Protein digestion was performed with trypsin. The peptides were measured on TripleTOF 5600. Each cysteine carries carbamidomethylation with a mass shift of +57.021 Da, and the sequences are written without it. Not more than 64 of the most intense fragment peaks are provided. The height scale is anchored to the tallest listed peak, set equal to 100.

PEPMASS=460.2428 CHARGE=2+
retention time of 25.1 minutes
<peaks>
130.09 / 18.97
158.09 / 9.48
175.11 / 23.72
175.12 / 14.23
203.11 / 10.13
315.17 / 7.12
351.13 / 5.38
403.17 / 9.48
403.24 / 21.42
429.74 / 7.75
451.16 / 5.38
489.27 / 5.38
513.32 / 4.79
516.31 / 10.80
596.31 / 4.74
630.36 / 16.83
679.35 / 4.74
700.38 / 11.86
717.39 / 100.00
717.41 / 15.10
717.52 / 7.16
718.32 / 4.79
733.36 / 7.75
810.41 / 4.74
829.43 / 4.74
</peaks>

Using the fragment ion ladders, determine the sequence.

Given a precursor m/z of 460.2428 and a charge of 2+, the neutral mass equals 918.471 Da.

y fragments, read from the C-terminus, starting with one water and one proton (19.018):
y 403.24: +384.22 = a gap, left open
y 516.31: +113.07 = L/I
y 630.36: +114.05 = N
y 717.39: +87.03 = S
Beyond the last y ion, up to the whole peptide (MH+): 202.09 = a gap that may be A + M, or T + T (this step gives no order)

What the steps support is <202.09>SNL<384.22>; they leave the rest open. Each L may be isoleucine.

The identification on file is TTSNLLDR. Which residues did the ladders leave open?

The gap of 202.09 is TT, calculated 202.095.
The gap of 384.22 is LDR, calculated 384.212.
The whole peptide comes to 918.477 Da, against 918.471 measured.

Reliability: confident, 99%
Labelled peaks: y6 = 717.39 | a2 = 175.11 | y3 = 403.24 | y5 = 630.36 | y4 = 516.31 | b2 = 203.11 | y1-NH3 = 158.09 | internal SNL = 315.17